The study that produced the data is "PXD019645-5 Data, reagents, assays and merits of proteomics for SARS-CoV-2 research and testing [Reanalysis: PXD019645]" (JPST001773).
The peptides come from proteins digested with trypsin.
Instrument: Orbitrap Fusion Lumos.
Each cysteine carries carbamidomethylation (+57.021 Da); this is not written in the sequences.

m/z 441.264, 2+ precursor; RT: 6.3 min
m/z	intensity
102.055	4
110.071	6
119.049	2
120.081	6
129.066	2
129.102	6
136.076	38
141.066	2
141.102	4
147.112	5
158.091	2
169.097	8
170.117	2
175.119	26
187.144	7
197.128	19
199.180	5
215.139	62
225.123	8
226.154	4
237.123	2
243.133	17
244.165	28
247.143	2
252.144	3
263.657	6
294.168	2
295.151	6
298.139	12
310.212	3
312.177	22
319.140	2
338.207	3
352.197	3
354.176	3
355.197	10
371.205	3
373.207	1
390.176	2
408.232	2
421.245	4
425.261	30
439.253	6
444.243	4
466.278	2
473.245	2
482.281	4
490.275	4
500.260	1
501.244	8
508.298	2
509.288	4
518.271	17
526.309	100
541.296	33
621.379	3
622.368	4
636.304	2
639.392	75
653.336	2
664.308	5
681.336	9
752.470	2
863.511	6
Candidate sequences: {"ELITLHR": "favoured", "ELLTLHR": "outside chance"}
Peak identities under the best match: 102.055: a1; 110.071: imm(H); 158.091: y1-NH3; 175.119: y1; 215.139: a2; 225.123: b2-H2O; 243.133: b2; 263.657: y4(2+); 294.168: y2-H2O; 295.151: y2-NH3; 312.177: y2; 338.207: b3-H2O; 352.197: int(TLH); 408.232: y3-NH3; 425.261: y3; 439.253: b4-H2O; 508.298: y4-H2O; 526.309: y4; 621.379: y5-H2O; 622.368: y5-NH3; 639.392: y5; 752.470: y6